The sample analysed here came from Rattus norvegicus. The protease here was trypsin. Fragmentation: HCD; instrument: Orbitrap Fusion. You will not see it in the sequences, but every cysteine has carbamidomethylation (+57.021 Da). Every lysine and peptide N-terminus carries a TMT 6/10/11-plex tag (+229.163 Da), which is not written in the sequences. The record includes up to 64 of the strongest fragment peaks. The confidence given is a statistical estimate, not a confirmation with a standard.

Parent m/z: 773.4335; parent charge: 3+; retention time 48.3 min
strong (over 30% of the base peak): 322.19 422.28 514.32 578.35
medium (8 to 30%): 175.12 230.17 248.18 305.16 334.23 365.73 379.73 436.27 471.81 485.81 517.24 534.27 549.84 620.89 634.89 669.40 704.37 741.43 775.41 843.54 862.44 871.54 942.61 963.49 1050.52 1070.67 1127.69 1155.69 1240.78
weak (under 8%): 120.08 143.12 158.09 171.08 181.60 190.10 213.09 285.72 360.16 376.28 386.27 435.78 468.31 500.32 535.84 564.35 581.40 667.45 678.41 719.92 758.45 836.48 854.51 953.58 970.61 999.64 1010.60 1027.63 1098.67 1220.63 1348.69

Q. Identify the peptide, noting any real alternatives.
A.
1. RVICLVGAGISTSAGIPDFR, near certain, 99%

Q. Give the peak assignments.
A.
- 175.12: y1+ +R
- 322.19: y2+ +F
- 534.27: y4+ +PD
- 704.37: y6+ +GI
- 775.41: y7+ +A
- 862.44: y8+ +S
- 963.49: y9+ +T
- 1050.52: y10+ +S
- 1220.63: y12+ +GI
- 1348.69: y14+ +GA
- 386.27: b1+ +R
- 758.45: b4+ +VIC
- 379.73: b4++
- 871.54: b5+ +L
- 436.27: b5++
- 970.61: b6+ +V
- 485.81: b6++
- 1027.63: b7+ +G
- 514.32: b7++
- 1098.67: b8+ +A
- 549.84: b8++
- 1155.69: b9+ +G
- 578.35: b9++
- 634.89: b10++ +I
- 678.41: b11++ +S
- 836.48: b15++
- 158.09: y1-NH3+
- 305.16: y2-NH3+
- 517.24: y4-NH3+
- 468.31: b2-NH3+
- 581.40: b3-NH3+
- 741.43: b4-NH3+
- 854.51: b5-NH3+
- 953.58: b6-NH3+
- 1010.60: b7-NH3+
- 669.40: b11-H2O++
- 719.92: b12-H2O++
- 843.54: a5+
- 942.61: a6+
- 999.64: a7+
- 1070.67: a8+
- 1127.69: a9+
- 213.09: int(PD)
- 360.16: int(PDF)
- 120.08: immonium F
- 230.17: whole tag

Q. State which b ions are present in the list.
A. b1, b4, b5, b6, b7, b8, b9, b10, b11 and b15.

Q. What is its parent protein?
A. NAD-dependent protein deacetylase sirtuin-2 (Sirt2, Q5RJQ4), residues 41 to 60.